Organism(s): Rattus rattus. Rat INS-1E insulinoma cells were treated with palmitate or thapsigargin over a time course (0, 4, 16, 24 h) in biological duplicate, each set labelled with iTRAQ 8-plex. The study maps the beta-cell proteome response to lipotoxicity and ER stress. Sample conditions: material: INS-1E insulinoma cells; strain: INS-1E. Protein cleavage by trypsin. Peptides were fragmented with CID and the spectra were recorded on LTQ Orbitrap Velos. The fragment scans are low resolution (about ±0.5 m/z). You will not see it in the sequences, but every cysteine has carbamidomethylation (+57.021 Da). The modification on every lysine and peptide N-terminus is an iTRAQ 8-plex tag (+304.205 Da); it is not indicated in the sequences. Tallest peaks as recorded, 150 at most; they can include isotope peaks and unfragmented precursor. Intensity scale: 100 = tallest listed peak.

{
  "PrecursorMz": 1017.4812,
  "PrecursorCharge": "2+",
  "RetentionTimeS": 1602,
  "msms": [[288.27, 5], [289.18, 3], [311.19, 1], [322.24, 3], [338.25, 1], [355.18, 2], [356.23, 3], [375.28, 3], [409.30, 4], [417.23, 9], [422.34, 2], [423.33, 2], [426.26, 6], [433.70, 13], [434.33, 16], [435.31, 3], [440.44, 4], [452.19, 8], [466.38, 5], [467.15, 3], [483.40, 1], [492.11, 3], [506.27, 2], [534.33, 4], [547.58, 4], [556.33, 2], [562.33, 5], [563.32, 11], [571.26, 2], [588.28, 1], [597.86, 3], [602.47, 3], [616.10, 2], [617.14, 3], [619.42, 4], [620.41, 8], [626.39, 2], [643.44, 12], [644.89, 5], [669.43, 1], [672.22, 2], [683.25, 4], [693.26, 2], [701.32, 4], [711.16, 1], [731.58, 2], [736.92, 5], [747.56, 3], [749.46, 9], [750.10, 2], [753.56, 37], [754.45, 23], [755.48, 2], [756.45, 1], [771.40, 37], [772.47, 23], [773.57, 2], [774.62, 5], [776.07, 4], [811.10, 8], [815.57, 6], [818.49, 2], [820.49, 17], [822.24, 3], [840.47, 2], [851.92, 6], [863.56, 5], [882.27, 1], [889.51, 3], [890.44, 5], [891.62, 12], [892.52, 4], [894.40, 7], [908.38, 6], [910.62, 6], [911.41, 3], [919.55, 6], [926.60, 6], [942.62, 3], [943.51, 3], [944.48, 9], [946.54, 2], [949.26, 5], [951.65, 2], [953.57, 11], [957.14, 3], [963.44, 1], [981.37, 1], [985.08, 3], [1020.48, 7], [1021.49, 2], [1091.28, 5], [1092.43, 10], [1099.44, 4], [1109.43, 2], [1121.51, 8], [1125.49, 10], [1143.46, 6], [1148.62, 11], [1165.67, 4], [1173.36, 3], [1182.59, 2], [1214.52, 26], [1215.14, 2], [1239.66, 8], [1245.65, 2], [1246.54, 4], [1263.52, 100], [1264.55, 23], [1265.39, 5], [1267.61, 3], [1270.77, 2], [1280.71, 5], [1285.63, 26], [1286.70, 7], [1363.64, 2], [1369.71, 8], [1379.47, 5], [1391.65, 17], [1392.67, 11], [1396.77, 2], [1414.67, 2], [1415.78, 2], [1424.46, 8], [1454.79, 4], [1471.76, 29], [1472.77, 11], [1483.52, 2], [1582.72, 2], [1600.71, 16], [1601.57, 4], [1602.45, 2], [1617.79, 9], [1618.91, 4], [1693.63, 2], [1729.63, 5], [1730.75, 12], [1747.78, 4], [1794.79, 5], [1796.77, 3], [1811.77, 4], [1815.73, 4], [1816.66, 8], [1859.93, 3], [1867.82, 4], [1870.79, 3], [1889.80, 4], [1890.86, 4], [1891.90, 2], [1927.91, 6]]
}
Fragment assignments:
288.27	y2+
417.23	y3+
643.44	y5+
771.40	y6+
1143.46	y10+
1214.52	y11+
1285.63	y12+
1471.76	y14+
1600.71	y15+
434.33	b1+
563.32	b2+
620.41	b3+
749.46	b4+
820.49	b5+
891.62	b6+
1020.48	b7+
1148.62	b9+
1263.52	b10+
1391.65	b11+
1617.79	b13+
1859.93	b15+
626.39	y5-NH3+
753.56	y6-H2O+
1125.49	y10-H2O+
1267.61	y12-H2O+
1396.77	y13-H2O+
1582.72	y15-H2O+
602.47	b3-H2O+
1245.65	b10-H2O+
863.56	a6+
435.31	b1+ M+1
754.45	y6-H2O+ M+1
772.47	y6+ M+1
892.52	b6+ M+1
1021.49	b7+ M+1
1264.55	b10+ M+1
1286.70	y12+ M+1
1392.67	b11+ M+1
1472.77	y14+ M+1
1601.57	y15+ M+1
1618.91	b13+ M+1
Peptide candidates:
1. EEGEAAEAGDQPEELR 0.99
Elemental formula: C76[13C]7H132N23[15N]O35 | Calculated mass: 2032.9492 Da | Mass error: -0.7 ppm | Intensity explained: 57% | Bond coverage: 13 of 15 | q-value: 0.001 | Protein match: Tyrosine-protein phosphatase non-receptor type 23 (Ptpn23, O88902) | Residues the ladder does not order: A8-G9, P12-E13